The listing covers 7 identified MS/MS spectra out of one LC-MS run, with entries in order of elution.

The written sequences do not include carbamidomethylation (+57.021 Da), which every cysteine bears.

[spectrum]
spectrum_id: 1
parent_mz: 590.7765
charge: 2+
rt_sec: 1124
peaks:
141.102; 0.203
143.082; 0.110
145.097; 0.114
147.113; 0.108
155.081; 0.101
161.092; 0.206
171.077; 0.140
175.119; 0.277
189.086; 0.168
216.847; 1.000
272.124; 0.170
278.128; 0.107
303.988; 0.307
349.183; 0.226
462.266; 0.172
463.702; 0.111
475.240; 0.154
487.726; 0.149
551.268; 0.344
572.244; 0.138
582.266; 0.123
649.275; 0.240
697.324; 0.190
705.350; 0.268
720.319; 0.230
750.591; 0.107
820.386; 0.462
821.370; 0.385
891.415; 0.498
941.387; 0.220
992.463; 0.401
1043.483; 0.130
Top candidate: TSTADNEISSR
ID confidence: 0.99
Assignments: 161.09 is a(2); 171.08 is b(2)-H2O; 175.12 is y(1); 189.09 is b(2); 272.12 is b(3)-H2O; 349.18 is y(3); 462.27 is y(4); 487.73 is y(9)-H2O^2; 582.27 is parent-NH3^2; 705.35 is y(6); 820.39 is y(7); 891.42 is y(8); 992.46 is y(9)

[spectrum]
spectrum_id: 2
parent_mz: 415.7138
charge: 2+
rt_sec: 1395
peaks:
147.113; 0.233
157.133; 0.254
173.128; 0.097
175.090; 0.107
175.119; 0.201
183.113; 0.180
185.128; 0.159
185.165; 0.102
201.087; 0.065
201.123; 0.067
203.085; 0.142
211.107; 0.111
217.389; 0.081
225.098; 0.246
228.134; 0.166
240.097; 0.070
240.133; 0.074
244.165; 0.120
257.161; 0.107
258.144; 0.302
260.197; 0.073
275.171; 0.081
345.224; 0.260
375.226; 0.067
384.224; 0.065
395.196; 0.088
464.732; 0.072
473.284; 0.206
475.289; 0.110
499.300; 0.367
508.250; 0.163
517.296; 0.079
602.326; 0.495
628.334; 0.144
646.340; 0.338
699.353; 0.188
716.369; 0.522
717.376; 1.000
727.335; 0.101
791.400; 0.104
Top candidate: MAEPGAVR
ID confidence: 0.98
Assignments: 175.09 is a(2); 175.12 is y(1); 203.09 is b(2); 257.16 is y(2)-NH3; 345.22 is y(3); 499.30 is y(5); 628.33 is y(6)

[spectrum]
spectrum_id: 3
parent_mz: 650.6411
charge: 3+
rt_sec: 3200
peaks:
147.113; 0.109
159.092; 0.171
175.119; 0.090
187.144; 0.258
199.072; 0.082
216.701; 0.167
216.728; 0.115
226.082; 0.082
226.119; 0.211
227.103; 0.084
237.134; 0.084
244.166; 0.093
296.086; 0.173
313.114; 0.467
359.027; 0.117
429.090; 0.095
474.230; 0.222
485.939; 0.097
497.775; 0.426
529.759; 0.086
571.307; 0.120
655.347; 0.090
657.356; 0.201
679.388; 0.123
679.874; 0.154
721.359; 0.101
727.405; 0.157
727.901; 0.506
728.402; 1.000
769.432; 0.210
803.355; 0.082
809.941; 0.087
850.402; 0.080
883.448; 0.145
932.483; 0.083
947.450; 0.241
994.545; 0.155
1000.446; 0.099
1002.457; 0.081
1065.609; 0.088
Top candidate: WTTHYNLSPEVQEM[+15.9949]AK
ID confidence: 0.90
Assignments: 147.11 is y(1); 159.09 is imm(W); 474.23 is y(8)^2; 657.36 is y(6)-CH4SO; 721.36 is y(6); 803.36 is b(6); 850.40 is y(7); 947.45 is y(8)

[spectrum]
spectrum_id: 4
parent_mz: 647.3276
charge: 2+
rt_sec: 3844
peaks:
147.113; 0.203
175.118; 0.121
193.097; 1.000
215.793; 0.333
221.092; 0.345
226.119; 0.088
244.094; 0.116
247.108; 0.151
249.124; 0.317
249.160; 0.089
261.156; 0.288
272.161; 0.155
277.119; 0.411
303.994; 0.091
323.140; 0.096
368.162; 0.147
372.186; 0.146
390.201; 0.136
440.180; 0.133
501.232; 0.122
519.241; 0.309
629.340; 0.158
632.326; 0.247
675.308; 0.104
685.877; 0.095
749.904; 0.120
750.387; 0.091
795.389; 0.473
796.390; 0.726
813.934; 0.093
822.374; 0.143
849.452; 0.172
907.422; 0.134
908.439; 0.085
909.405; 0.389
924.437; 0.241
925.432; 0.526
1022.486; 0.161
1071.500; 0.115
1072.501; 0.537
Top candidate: TGLLSFEENQR
ID confidence: 0.90
Assignments: 175.12 is y(1); 272.16 is b(3); 675.31 is y(5); 822.37 is y(6); 909.41 is y(7); 1022.49 is y(8)
Looks chimeric with: GYFEYIEENK, 2+, precursor 646.30. Ions: 147.11 is y(1); 221.09 is b(2); 261.16 is y(2); 368.16 is b(3); 390.20 is y(3); 519.24 is y(4); 632.33 is y(5); 795.39 is y(6); 1071.50 is y(8)

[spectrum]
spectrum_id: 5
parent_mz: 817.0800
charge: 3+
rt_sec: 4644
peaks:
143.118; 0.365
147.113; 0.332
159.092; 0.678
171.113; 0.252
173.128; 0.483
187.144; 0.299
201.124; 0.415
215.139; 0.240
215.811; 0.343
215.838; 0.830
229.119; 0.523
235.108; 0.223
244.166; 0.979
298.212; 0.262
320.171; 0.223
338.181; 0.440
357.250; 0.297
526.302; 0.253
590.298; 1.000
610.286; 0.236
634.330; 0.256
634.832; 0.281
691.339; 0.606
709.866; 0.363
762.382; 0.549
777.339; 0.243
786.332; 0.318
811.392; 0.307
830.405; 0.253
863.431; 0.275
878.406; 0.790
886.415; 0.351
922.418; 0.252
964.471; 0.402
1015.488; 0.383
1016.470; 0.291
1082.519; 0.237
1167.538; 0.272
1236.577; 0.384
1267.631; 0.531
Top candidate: DLLSGVKPQDVDFATTATPAQM[+15.9949]K
ID confidence: 0.90
Assignments: 147.11 is y(1); 201.12 is a(2); 229.12 is b(2); 526.30 is y(5)-CH4SO; 590.30 is y(5); 634.33 is b(12)^2; 634.83 is b(12)^2 13C; 691.34 is y(6); 762.38 is y(7); 863.43 is y(8); 964.47 is y(9)

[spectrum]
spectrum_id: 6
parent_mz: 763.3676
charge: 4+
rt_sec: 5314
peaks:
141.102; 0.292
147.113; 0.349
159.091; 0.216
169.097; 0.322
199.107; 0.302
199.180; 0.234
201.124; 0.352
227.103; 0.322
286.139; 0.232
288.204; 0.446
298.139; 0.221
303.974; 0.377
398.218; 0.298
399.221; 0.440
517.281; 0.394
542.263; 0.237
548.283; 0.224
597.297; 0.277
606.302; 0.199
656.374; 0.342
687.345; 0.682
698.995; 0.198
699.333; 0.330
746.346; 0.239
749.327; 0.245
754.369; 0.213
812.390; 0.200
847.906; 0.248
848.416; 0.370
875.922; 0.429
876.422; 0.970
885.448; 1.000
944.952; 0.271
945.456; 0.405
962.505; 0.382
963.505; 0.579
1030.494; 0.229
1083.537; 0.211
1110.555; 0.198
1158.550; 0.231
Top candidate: APEFSIFVLHACAHNPTGTDPTPEQWK
ID confidence: 0.90
Assignments: 141.10 is a(2); 147.11 is y(1); 159.09 is imm(W); 169.10 is b(2); 298.14 is b(3); 542.26 is y(9)-H2O^2; 687.35 is y(5); 847.91 is b(15)^2; 885.45 is y(7); 1158.55 is y(10)

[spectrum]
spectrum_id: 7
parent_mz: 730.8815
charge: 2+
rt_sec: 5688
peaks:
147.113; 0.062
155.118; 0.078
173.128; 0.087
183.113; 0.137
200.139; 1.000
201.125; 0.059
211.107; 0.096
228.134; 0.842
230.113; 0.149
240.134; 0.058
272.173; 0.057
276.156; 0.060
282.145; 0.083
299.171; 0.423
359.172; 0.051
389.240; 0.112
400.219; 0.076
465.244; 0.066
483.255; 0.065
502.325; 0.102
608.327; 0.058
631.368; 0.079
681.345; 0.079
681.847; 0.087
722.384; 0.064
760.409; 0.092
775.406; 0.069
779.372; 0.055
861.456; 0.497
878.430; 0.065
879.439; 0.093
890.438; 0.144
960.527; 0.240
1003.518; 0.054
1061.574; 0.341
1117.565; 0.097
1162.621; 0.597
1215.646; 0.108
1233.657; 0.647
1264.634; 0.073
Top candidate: VPFNIDFDQLPR
ID confidence: 0.90
Assignments: 272.17 is y(2); 681.35 is y(11)^2; 681.85 is y(11)^2 13C; 775.41 is y(6); 890.44 is y(7); 1003.52 is y(8); 1117.57 is y(9); 1264.63 is y(10)
Looks chimeric with: NLATTVTEEILEK, 2+, precursor 730.90. Ions: 147.11 is y(1); 228.13 is b(2); 276.16 is y(2); 299.17 is b(3); 389.24 is y(3); 400.22 is b(4); 502.33 is y(4); 631.37 is y(5); 760.41 is y(6); 861.46 is y(7); 960.53 is y(8); 1061.57 is y(9); 1162.62 is y(10); 1233.66 is y(11)

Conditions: The sample under study is from Bos taurus. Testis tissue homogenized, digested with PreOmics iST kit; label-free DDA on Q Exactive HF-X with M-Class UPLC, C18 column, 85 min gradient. Experimental condition: material: testes parenchyma. Proteolytic enzyme: trypsin. Spectra were acquired by HCD fragmentation.